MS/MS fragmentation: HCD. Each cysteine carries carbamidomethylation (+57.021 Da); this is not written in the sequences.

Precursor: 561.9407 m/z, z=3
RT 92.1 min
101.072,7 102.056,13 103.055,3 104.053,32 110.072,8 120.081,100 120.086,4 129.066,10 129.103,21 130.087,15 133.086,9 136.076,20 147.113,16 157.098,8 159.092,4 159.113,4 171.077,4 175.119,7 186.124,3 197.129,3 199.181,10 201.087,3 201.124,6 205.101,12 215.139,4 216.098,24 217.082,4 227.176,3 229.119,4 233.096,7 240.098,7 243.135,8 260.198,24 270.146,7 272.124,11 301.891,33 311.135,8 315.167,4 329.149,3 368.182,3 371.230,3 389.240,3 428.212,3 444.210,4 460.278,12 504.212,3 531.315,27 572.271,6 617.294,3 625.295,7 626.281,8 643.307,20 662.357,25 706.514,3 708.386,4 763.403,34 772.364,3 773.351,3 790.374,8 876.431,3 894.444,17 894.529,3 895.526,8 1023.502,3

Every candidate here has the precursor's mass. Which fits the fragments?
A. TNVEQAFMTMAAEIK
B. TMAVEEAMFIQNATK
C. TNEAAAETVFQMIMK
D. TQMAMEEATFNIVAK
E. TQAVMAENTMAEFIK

A fits best.

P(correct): 0.99
Annotated peaks: 101.072: Q immonium; 102.056: E immonium; 104.053: M immonium; 120.081: F immonium; 129.103: y1-H2O; 130.087: y1-NH3; 147.113: y1; 201.087: internal AE; 201.124: internal VE-CO; 205.101: internal MT-CO; 215.139: internal EI-CO; 216.098: b2; 229.119: internal VE; 233.096: internal MT; 243.135: internal EI; 260.198: y2; 272.124: internal AAE; 311.135: internal EQA-H2O; 315.167: b3; 329.149: internal EQA; 371.230: y3-H2O; 389.240: y3; 428.212: internal VEQA; 444.210: b4; 460.278: y4; 531.315: y5; 572.271: b5; 625.295: b6-H2O; 626.281: b6-NH3; 643.307: b6; 662.357: y6; 763.403: y7; 772.364: b7-H2O; 773.351: b7-NH3; 790.374: b7; 876.431: y8-H2O; 894.444: y8; 1023.502: y9-H2O